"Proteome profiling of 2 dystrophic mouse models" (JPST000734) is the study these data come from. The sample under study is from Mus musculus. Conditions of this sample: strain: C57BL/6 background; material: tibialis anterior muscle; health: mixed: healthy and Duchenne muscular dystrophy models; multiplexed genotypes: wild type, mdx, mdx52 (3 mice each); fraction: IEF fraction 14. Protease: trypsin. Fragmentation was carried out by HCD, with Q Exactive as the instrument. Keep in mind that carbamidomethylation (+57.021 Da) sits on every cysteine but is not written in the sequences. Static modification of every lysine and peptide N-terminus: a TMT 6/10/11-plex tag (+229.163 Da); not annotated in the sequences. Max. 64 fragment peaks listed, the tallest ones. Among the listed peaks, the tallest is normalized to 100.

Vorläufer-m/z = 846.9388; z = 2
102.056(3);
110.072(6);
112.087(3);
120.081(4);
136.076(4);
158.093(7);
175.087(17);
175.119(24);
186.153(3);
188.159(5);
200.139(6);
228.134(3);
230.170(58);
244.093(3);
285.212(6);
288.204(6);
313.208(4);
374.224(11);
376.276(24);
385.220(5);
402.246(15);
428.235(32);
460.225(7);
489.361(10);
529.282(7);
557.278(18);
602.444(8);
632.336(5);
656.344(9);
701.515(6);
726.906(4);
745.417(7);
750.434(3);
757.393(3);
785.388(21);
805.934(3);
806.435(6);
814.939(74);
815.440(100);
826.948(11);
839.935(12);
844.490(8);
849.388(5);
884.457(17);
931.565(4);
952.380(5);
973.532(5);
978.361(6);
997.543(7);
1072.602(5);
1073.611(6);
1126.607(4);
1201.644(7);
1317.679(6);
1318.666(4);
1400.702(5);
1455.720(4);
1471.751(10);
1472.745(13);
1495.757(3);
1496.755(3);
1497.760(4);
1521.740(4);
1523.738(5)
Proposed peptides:
1) M[+15.9949]DEVEVLTENLR (prob. 0.90)
Chemical formula: C68[13C]4H122N17[15N]O26S
Matched intensity: 63%
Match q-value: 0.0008
Source protein: Rabenosyn-5 (Rbsn, Q80Y56)
Neutral mass: 1691.863 Da
Peak annotations: 175.119 y1 | 288.204 y2 | 402.246 y3 | 632.336 y5 | 745.417 y6 | 844.490 y7 | 973.532 y8 | 1072.602 y9 | 1201.644 y10 | 849.388 b5 | 158.093 y1-NH3 | 385.220 y3-NH3 | 428.235 b2-CH4SO | 557.278 b3-CH4SO | 656.344 b4-CH4SO | 785.388 b5-CH4SO | 884.457 b6-CH4SO | 997.543 b7-CH4SO | 814.939 precursor-CH4SO++ | 102.056 imm. E | 112.087 imm. R-NH3 | 230.170 intact tag | 815.440 precursor-CH4SO++ 13C | 1073.611 y9 13C